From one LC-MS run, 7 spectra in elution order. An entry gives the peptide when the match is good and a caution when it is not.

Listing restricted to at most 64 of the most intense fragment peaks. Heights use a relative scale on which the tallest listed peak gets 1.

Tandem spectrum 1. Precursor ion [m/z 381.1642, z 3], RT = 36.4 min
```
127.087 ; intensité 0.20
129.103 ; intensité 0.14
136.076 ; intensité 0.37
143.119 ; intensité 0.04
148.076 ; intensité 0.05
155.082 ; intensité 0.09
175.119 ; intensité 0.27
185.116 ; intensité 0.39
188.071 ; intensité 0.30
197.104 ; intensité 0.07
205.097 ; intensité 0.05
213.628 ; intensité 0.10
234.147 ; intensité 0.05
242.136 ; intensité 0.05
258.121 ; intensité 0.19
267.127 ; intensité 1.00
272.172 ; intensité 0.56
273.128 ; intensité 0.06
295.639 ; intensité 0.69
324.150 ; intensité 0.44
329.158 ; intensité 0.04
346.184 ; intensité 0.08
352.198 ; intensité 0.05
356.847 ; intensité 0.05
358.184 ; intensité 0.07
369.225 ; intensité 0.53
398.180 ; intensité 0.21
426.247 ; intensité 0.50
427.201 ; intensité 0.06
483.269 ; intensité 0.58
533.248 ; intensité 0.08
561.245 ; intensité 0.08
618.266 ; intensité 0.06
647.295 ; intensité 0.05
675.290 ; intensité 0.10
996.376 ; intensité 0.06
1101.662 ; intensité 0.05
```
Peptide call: GRDS(+79.97)YGGPPR
Estimated probability: 0.99
Precursor error: -0.5 ppm
Matched intensity: 56%
Cleavages seen: 6 of 9
Precursor neutral mass: 1140.471 Da
Assigned peaks:
```
127.087 ; intensité 0.20 = int GP-CO
129.103 ; intensité 0.14 = none
136.076 ; intensité 0.37 = imm(Y)
143.119 ; intensité 0.04 = none
148.076 ; intensité 0.05 = none
155.082 ; intensité 0.09 = int GP
175.119 ; intensité 0.27 = y_1
185.116 ; intensité 0.39 = y_3++
188.071 ; intensité 0.30 = none
197.104 ; intensité 0.07 = b_2-NH3
205.097 ; intensité 0.05 = none
213.628 ; intensité 0.10 = y_4++
234.147 ; intensité 0.05 = none
242.136 ; intensité 0.05 = y_5++
258.121 ; intensité 0.19 = none
267.127 ; intensité 1.00 = none
272.172 ; intensité 0.56 = y_2
273.128 ; intensité 0.06 = none
295.639 ; intensité 0.69 = none
324.150 ; intensité 0.44 = none
329.158 ; intensité 0.04 = b_3
346.184 ; intensité 0.08 = none
352.198 ; intensité 0.05 = y_3-NH3
356.847 ; intensité 0.05 = none
358.184 ; intensité 0.07 = y_7-H3PO4++
369.225 ; intensité 0.53 = y_3
398.180 ; intensité 0.21 = b_4-H3PO4
426.247 ; intensité 0.50 = y_4
427.201 ; intensité 0.06 = none
483.269 ; intensité 0.58 = y_5
533.248 ; intensité 0.08 = none
561.245 ; intensité 0.08 = b_5-H3PO4
618.266 ; intensité 0.06 = b_6-H3PO4
647.295 ; intensité 0.05 = none
675.290 ; intensité 0.10 = b_7-H3PO4
996.376 ; intensité 0.06 = none
1101.662 ; intensité 0.05 = none
```

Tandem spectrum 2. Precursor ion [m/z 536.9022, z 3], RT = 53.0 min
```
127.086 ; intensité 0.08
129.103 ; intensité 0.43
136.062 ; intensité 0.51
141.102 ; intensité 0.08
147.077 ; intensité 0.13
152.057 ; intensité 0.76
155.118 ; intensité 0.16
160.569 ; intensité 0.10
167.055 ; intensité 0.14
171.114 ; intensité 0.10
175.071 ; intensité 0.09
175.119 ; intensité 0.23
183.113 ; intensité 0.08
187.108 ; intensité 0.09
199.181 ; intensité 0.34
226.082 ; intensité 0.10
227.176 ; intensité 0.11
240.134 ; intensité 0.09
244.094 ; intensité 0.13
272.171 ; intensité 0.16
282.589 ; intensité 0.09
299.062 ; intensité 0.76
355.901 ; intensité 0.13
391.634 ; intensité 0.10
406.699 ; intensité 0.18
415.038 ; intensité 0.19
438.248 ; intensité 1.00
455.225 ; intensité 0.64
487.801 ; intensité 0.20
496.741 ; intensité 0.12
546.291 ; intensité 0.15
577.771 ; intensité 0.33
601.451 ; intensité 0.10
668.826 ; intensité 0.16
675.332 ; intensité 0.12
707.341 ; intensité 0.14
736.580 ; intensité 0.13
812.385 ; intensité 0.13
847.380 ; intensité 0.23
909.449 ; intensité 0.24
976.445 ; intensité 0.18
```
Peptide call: SSS(+79.97)LGSTPHEELER
Estimated probability: 0.85
Runners-up: SSSLGST(+79.97)PHEELER (0.05)
Precursor error: +1.2 ppm
Matched intensity: 29%
Cleavages seen: 7 of 13
From protein: Eukaryotic translation initiation factor 4E transporter (EIF4ENIF1, Q9NRA8)
Precursor neutral mass: 1607.685 Da
Assigned peaks for the leading candidate:
```
127.086 ; intensité 0.08 = none
129.103 ; intensité 0.43 = none
136.062 ; intensité 0.51 = none
141.102 ; intensité 0.08 = none
147.077 ; intensité 0.13 = a_2
152.057 ; intensité 0.76 = none
155.118 ; intensité 0.16 = none
160.569 ; intensité 0.10 = none
167.055 ; intensité 0.14 = none
171.114 ; intensité 0.10 = none
175.071 ; intensité 0.09 = b_2
175.119 ; intensité 0.23 = y_1
183.113 ; intensité 0.08 = none
187.108 ; intensité 0.09 = none
199.181 ; intensité 0.34 = none
226.082 ; intensité 0.10 = none
227.176 ; intensité 0.11 = none
240.134 ; intensité 0.09 = none
244.094 ; intensité 0.13 = b_3-H3PO4
272.171 ; intensité 0.16 = none
282.589 ; intensité 0.09 = none
299.062 ; intensité 0.76 = none
355.901 ; intensité 0.13 = none
391.634 ; intensité 0.10 = none
406.699 ; intensité 0.18 = y_6++
415.038 ; intensité 0.19 = none
438.248 ; intensité 1.00 = none
455.225 ; intensité 0.64 = y_7++
487.801 ; intensité 0.20 = none
496.741 ; intensité 0.12 = y_8-H2O++
546.291 ; intensité 0.15 = y_4
577.771 ; intensité 0.33 = y_10++
601.451 ; intensité 0.10 = none
668.826 ; intensité 0.16 = y_12-H3PO4++
675.332 ; intensité 0.12 = y_5
707.341 ; intensité 0.14 = none
736.580 ; intensité 0.13 = none
812.385 ; intensité 0.13 = y_6
847.380 ; intensité 0.23 = none
909.449 ; intensité 0.24 = y_7
976.445 ; intensité 0.18 = none
```

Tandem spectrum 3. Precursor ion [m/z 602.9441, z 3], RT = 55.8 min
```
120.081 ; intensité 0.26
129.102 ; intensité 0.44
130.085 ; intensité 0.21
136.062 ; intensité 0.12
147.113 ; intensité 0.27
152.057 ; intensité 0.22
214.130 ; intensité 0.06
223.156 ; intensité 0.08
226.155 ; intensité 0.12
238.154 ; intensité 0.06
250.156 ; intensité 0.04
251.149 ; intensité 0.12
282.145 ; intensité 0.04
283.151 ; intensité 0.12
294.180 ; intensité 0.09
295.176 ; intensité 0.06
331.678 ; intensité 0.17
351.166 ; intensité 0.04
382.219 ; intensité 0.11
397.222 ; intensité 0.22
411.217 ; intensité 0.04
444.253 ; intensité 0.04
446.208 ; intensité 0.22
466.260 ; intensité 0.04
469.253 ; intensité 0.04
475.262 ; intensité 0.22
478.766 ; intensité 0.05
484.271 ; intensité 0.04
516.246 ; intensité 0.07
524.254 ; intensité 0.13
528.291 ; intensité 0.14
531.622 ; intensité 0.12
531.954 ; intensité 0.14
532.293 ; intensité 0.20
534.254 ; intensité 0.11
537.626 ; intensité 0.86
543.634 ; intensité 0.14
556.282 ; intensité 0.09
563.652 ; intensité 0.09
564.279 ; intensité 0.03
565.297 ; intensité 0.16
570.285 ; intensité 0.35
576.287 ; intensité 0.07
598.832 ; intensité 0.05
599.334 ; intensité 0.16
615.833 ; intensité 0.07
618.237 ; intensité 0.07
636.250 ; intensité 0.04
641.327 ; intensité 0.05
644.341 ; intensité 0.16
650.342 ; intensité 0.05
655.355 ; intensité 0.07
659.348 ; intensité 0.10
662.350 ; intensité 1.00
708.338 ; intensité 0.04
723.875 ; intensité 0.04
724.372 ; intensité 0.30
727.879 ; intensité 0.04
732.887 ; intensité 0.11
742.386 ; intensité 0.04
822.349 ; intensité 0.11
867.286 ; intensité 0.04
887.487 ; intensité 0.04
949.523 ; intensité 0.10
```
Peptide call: RGS(+79.97)VSSVS(+79.97)PKPPSSFK
Estimated probability: 0.70
Runners-up: RGSVS(+79.97)SVS(+79.97)PKPPSSFK (0.20); RGSVSS(+79.97)VS(+79.97)PKPPSSFK (0.10)
From protein: Denticleless protein homolog (DTL, Q9NZJ0)
Precursor neutral mass: 1805.810 Da
Assigned peaks for the leading candidate:
```
120.081 ; intensité 0.26 = imm(F)
129.102 ; intensité 0.44 = y_1-H2O
130.085 ; intensité 0.21 = y_1-NH3
136.062 ; intensité 0.12 = none
147.113 ; intensité 0.27 = y_1
152.057 ; intensité 0.22 = none
214.130 ; intensité 0.06 = b_2
223.156 ; intensité 0.08 = none
226.155 ; intensité 0.12 = int PK
238.154 ; intensité 0.06 = none
250.156 ; intensité 0.04 = none
251.149 ; intensité 0.12 = none
282.145 ; intensité 0.04 = int PPS
283.151 ; intensité 0.12 = y_5++
294.180 ; intensité 0.09 = y_2
295.176 ; intensité 0.06 = none
331.678 ; intensité 0.17 = y_6++
351.166 ; intensité 0.04 = none
382.219 ; intensité 0.11 = b_4-H3PO4
397.222 ; intensité 0.22 = none
411.217 ; intensité 0.04 = none
444.253 ; intensité 0.04 = y_8++
446.208 ; intensité 0.22 = none
466.260 ; intensité 0.04 = none
469.253 ; intensité 0.04 = b_5-H3PO4
475.262 ; intensité 0.22 = none
478.766 ; intensité 0.05 = y_9-H3PO4++
484.271 ; intensité 0.04 = none
516.246 ; intensité 0.07 = int PPSSF
524.254 ; intensité 0.13 = b_10-H3PO4++
528.291 ; intensité 0.14 = none
531.622 ; intensité 0.12 = none
531.954 ; intensité 0.14 = none
532.293 ; intensité 0.20 = none
534.254 ; intensité 0.11 = none
537.626 ; intensité 0.86 = none
543.634 ; intensité 0.14 = none
556.282 ; intensité 0.09 = b_6-H3PO4
563.652 ; intensité 0.09 = none
564.279 ; intensité 0.03 = none
565.297 ; intensité 0.16 = y_5
570.285 ; intensité 0.35 = p-H3PO4+++
576.287 ; intensité 0.07 = none
598.832 ; intensité 0.05 = none
599.334 ; intensité 0.16 = none
615.833 ; intensité 0.07 = none
618.237 ; intensité 0.07 = none
636.250 ; intensité 0.04 = b_6-H2O
641.327 ; intensité 0.05 = none
644.341 ; intensité 0.16 = y_6-H2O
650.342 ; intensité 0.05 = none
655.355 ; intensité 0.07 = b_7-H3PO4
659.348 ; intensité 0.10 = none
662.350 ; intensité 1.00 = y_6
708.338 ; intensité 0.04 = b_14-H3PO4++
723.875 ; intensité 0.04 = none
724.372 ; intensité 0.30 = none
727.879 ; intensité 0.04 = none
732.887 ; intensité 0.11 = none
742.386 ; intensité 0.04 = none
822.349 ; intensité 0.11 = b_8-H3PO4
867.286 ; intensité 0.04 = none
887.487 ; intensité 0.04 = none
949.523 ; intensité 0.10 = none
```

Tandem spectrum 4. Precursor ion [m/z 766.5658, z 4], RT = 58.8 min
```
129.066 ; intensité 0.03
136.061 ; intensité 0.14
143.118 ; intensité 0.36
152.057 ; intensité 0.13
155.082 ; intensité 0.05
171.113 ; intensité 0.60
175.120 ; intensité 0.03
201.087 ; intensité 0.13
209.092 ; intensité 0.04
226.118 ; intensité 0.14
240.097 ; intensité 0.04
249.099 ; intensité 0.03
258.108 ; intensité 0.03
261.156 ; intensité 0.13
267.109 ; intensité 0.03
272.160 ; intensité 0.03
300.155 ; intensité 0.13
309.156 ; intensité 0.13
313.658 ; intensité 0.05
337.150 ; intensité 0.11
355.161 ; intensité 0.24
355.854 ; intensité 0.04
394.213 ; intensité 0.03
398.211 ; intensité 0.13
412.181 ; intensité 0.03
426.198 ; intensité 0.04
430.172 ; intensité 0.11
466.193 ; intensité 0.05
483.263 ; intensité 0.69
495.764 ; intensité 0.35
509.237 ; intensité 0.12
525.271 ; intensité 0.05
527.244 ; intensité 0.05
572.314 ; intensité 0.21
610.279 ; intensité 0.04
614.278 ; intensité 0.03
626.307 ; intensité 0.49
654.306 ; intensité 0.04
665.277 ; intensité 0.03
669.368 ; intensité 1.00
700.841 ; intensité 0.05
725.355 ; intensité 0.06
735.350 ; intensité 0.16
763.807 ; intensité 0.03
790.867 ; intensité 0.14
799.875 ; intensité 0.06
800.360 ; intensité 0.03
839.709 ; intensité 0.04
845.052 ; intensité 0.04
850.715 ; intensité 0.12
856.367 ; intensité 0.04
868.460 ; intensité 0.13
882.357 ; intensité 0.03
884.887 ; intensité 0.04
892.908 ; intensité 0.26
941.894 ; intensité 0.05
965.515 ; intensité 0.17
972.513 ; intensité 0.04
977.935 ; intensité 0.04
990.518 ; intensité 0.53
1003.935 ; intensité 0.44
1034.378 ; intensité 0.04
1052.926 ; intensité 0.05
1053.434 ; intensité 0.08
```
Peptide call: VAEPGAEATS(+79.97)STGEES(+79.97)GSEHPPAVPMHNK
Estimated probability: 0.40
Runners-up: VAEPGAEAT(+79.97)SSTGEES(+79.97)GSEHPPAVPMHNK (0.20); VAEPGAEATSS(+79.97)TGEES(+79.97)GSEHPPAVPMHNK (0.15)
Precursor neutral mass: 3062.234 Da
Assigned peaks for the leading candidate:
```
129.066 ; intensité 0.03 = int GA
136.061 ; intensité 0.14 = none
143.118 ; intensité 0.36 = a_2
152.057 ; intensité 0.13 = none
155.082 ; intensité 0.05 = int PG
171.113 ; intensité 0.60 = b_2
175.120 ; intensité 0.03 = none
201.087 ; intensité 0.13 = int AE
209.092 ; intensité 0.04 = none
226.118 ; intensité 0.14 = int PGA
240.097 ; intensité 0.04 = int GAE-H2O
249.099 ; intensité 0.03 = int EH-H2O
258.108 ; intensité 0.03 = int GAE
261.156 ; intensité 0.13 = y_2
267.109 ; intensité 0.03 = int EH
272.160 ; intensité 0.03 = a_3
300.155 ; intensité 0.13 = b_3
309.156 ; intensité 0.13 = none
313.658 ; intensité 0.05 = y_5++
337.150 ; intensité 0.11 = none
355.161 ; intensité 0.24 = int AEPG
355.854 ; intensité 0.04 = none
394.213 ; intensité 0.03 = none
398.211 ; intensité 0.13 = y_3
412.181 ; intensité 0.03 = none
426.198 ; intensité 0.04 = int PGAEA
430.172 ; intensité 0.11 = none
466.193 ; intensité 0.05 = none
483.263 ; intensité 0.69 = none
495.764 ; intensité 0.35 = y_9++
509.237 ; intensité 0.12 = none
525.271 ; intensité 0.05 = b_6
527.244 ; intensité 0.05 = int PGAEAT
572.314 ; intensité 0.21 = none
610.279 ; intensité 0.04 = none
614.278 ; intensité 0.03 = none
626.307 ; intensité 0.49 = y_5
654.306 ; intensité 0.04 = b_7
665.277 ; intensité 0.03 = none
669.368 ; intensité 1.00 = none
700.841 ; intensité 0.05 = y_13++
725.355 ; intensité 0.06 = b_8
735.350 ; intensité 0.16 = y_14-H3PO4++
763.807 ; intensité 0.03 = none
790.867 ; intensité 0.14 = none
799.875 ; intensité 0.06 = y_15-H3PO4++
800.360 ; intensité 0.03 = none
839.709 ; intensité 0.04 = none
845.052 ; intensité 0.04 = none
850.715 ; intensité 0.12 = none
856.367 ; intensité 0.04 = none
868.460 ; intensité 0.13 = none
882.357 ; intensité 0.03 = none
884.887 ; intensité 0.04 = none
892.908 ; intensité 0.26 = y_17-H3PO4++
941.894 ; intensité 0.05 = y_17++
965.515 ; intensité 0.17 = none
972.513 ; intensité 0.04 = none
977.935 ; intensité 0.04 = none
990.518 ; intensité 0.53 = y_9
1003.935 ; intensité 0.44 = none
1034.378 ; intensité 0.04 = none
1052.926 ; intensité 0.05 = none
1053.434 ; intensité 0.08 = none
```

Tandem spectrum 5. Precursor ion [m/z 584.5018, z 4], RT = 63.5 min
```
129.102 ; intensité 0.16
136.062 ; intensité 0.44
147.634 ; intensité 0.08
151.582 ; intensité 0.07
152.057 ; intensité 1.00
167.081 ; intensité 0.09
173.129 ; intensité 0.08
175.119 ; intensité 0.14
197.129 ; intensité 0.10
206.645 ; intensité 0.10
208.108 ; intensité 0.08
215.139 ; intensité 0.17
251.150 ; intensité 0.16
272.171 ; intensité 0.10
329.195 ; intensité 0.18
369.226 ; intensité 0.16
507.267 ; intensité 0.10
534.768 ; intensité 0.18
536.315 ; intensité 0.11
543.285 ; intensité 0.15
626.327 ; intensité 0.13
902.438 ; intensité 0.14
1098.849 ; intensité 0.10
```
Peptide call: LHDFLAHSSEES(+79.97)EETSSPPR
Estimated probability: 0.25
Runners-up: LHDFLAHS(+79.97)SEESEETSSPPR (0.25); LHDFLAHSS(+79.97)EESEETSSPPR (0.25); LHDFLAHSSEESEET(+79.97)SSPPR (0.10)
Precursor neutral mass: 2333.978 Da
Assigned peaks for the leading candidate:
```
129.102 ; intensité 0.16 = none
136.062 ; intensité 0.44 = none
147.634 ; intensité 0.08 = none
151.582 ; intensité 0.07 = none
152.057 ; intensité 1.00 = none
167.081 ; intensité 0.09 = none
173.129 ; intensité 0.08 = none
175.119 ; intensité 0.14 = y_1
197.129 ; intensité 0.10 = none
206.645 ; intensité 0.10 = none
208.108 ; intensité 0.08 = none
215.139 ; intensité 0.17 = none
251.150 ; intensité 0.16 = b_2
272.171 ; intensité 0.10 = y_2
329.195 ; intensité 0.18 = none
369.226 ; intensité 0.16 = y_3
507.267 ; intensité 0.10 = none
534.768 ; intensité 0.18 = none
536.315 ; intensité 0.11 = none
543.285 ; intensité 0.15 = y_5
626.327 ; intensité 0.13 = b_5
902.438 ; intensité 0.14 = y_8
1098.849 ; intensité 0.10 = none
```

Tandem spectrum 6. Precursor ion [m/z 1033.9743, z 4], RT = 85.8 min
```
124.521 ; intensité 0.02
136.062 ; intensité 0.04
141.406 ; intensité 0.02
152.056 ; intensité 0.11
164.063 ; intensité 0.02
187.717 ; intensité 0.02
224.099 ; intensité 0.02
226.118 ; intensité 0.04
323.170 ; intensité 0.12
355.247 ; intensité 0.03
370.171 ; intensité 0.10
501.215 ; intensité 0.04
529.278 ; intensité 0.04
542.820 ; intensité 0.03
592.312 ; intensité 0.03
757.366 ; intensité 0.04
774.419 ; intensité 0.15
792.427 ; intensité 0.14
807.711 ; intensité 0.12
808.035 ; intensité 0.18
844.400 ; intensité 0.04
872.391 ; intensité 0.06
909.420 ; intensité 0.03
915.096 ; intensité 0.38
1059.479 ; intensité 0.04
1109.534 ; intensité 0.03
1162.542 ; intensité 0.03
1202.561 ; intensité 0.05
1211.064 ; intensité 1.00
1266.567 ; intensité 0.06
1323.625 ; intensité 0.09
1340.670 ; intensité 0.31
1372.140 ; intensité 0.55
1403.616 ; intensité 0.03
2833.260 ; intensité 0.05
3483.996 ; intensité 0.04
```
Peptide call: SGPIS(+79.97)PASIPGSQMPPQPPGSQSESSSHPALSQSPMPQER
Estimated probability: 0.70
Runners-up: S(+79.97)GPISPASIPGSQMPPQPPGSQSESSSHPALSQSPMPQER (0.15); SGPISPAS(+79.97)IPGSQMPPQPPGSQSESSSHPALSQSPMPQER (0.05)
From protein: AT-rich interactive domain-containing protein 1B (ARID1B, Q8NFD5)
Precursor neutral mass: 4131.868 Da
Assigned peaks for the leading candidate:
```
124.521 ; intensité 0.02 = none
136.062 ; intensité 0.04 = none
141.406 ; intensité 0.02 = none
152.056 ; intensité 0.11 = none
164.063 ; intensité 0.02 = none
187.717 ; intensité 0.02 = none
224.099 ; intensité 0.02 = b_3-H2O
226.118 ; intensité 0.04 = int PQ
323.170 ; intensité 0.12 = int PPQ
355.247 ; intensité 0.03 = none
370.171 ; intensité 0.10 = int PGSQ
501.215 ; intensité 0.04 = int PGSQM
529.278 ; intensité 0.04 = y_4
542.820 ; intensité 0.03 = none
592.312 ; intensité 0.03 = b_7-H3PO4
757.366 ; intensité 0.04 = y_6
774.419 ; intensité 0.15 = none
792.427 ; intensité 0.14 = b_9-H3PO4
807.711 ; intensité 0.12 = y_23+++
808.035 ; intensité 0.18 = none
844.400 ; intensité 0.04 = y_7
872.391 ; intensité 0.06 = b_9-H2O
909.420 ; intensité 0.03 = none
915.096 ; intensité 0.38 = y_26+++
1059.479 ; intensité 0.04 = y_9
1109.534 ; intensité 0.03 = none
1162.542 ; intensité 0.03 = y_22++
1202.561 ; intensité 0.05 = y_23-NH3++
1211.064 ; intensité 1.00 = y_23++
1266.567 ; intensité 0.06 = y_24-NH3++
1323.625 ; intensité 0.09 = y_25++
1340.670 ; intensité 0.31 = y_12
1372.140 ; intensité 0.55 = y_26++
1403.616 ; intensité 0.03 = none
2833.260 ; intensité 0.05 = none
3483.996 ; intensité 0.04 = none
```

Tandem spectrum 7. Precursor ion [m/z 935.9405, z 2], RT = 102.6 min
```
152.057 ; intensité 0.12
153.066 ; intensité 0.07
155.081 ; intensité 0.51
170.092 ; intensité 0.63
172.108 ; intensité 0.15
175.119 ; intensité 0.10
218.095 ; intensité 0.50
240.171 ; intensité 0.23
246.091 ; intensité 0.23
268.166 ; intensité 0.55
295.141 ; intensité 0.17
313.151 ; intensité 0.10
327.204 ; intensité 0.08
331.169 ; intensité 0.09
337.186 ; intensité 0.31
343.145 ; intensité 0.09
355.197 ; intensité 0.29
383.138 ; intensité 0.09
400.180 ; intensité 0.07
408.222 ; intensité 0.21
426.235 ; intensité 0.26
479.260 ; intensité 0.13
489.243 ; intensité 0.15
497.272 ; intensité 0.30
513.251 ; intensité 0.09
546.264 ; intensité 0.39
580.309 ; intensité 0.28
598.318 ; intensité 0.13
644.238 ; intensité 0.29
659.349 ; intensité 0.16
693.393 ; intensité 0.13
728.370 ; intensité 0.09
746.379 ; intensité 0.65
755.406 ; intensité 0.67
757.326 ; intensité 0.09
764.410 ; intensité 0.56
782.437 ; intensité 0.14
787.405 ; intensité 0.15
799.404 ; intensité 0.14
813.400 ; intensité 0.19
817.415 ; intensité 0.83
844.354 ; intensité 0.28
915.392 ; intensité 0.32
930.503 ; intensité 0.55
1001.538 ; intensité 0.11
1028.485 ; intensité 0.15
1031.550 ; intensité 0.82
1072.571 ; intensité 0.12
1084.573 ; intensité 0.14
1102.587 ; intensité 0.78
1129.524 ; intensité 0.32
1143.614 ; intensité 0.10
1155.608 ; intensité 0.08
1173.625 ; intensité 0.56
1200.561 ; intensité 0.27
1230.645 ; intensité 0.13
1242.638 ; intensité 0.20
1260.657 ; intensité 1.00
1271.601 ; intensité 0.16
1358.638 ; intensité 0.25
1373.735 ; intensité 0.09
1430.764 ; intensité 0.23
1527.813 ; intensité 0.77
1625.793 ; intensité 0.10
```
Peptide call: NMPGLSAATLASLGGTSS(+79.97)R
Estimated probability: 0.45
Runners-up: NMPGLSAATLASLGGTS(+79.97)SR (0.40); NMPGLSAATLASLGGT(+79.97)SSR (0.10)
From protein: Leucine-rich repeat flightless-interacting protein 1 (LRRFIP1, Q32MZ4)
Precursor neutral mass: 1869.866 Da
Assigned peaks for the leading candidate:
```
152.057 ; intensité 0.12 = none
153.066 ; intensité 0.07 = none
155.081 ; intensité 0.51 = int PG
170.092 ; intensité 0.63 = none
172.108 ; intensité 0.15 = none
175.119 ; intensité 0.10 = y_1
218.095 ; intensité 0.50 = a_2
240.171 ; intensité 0.23 = none
246.091 ; intensité 0.23 = b_2
268.166 ; intensité 0.55 = int PGL
295.141 ; intensité 0.17 = none
313.151 ; intensité 0.10 = none
327.204 ; intensité 0.08 = none
331.169 ; intensité 0.09 = y_3-H3PO4
337.186 ; intensité 0.31 = none
343.145 ; intensité 0.09 = b_3
355.197 ; intensité 0.29 = int PGLS
383.138 ; intensité 0.09 = b_4-NH3
400.180 ; intensité 0.07 = none
408.222 ; intensité 0.21 = none
426.235 ; intensité 0.26 = int PGLSA
479.260 ; intensité 0.13 = none
489.243 ; intensité 0.15 = y_5-H3PO4
497.272 ; intensité 0.30 = int PGLSAA
513.251 ; intensité 0.09 = b_5
546.264 ; intensité 0.39 = y_6-H3PO4
580.309 ; intensité 0.28 = none
598.318 ; intensité 0.13 = none
644.238 ; intensité 0.29 = y_6
659.349 ; intensité 0.16 = y_7-H3PO4
693.393 ; intensité 0.13 = none
728.370 ; intensité 0.09 = none
746.379 ; intensité 0.65 = y_8-H3PO4
755.406 ; intensité 0.67 = none
757.326 ; intensité 0.09 = y_7
764.410 ; intensité 0.56 = y_17-H3PO4++
782.437 ; intensité 0.14 = none
787.405 ; intensité 0.15 = none
799.404 ; intensité 0.14 = none
813.400 ; intensité 0.19 = y_17++
817.415 ; intensité 0.83 = y_9-H3PO4
844.354 ; intensité 0.28 = y_8
915.392 ; intensité 0.32 = y_9
930.503 ; intensité 0.55 = y_10-H3PO4
1001.538 ; intensité 0.11 = none
1028.485 ; intensité 0.15 = y_10
1031.550 ; intensité 0.82 = y_11-H3PO4
1072.571 ; intensité 0.12 = none
1084.573 ; intensité 0.14 = none
1102.587 ; intensité 0.78 = y_12-H3PO4
1129.524 ; intensité 0.32 = y_11
1143.614 ; intensité 0.10 = none
1155.608 ; intensité 0.08 = none
1173.625 ; intensité 0.56 = y_13-H3PO4
1200.561 ; intensité 0.27 = y_12
1230.645 ; intensité 0.13 = none
1242.638 ; intensité 0.20 = none
1260.657 ; intensité 1.00 = y_14-H3PO4
1271.601 ; intensité 0.16 = y_13
1358.638 ; intensité 0.25 = y_14
1373.735 ; intensité 0.09 = y_15-H3PO4
1430.764 ; intensité 0.23 = y_16-H3PO4
1527.813 ; intensité 0.77 = y_17-H3PO4
1625.793 ; intensité 0.10 = y_17
```

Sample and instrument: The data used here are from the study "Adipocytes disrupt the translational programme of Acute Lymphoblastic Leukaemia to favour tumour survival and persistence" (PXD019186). Material from Homo sapiens was analysed. Enzyme: trypsin. Mass spectrometer used: Q Exactive.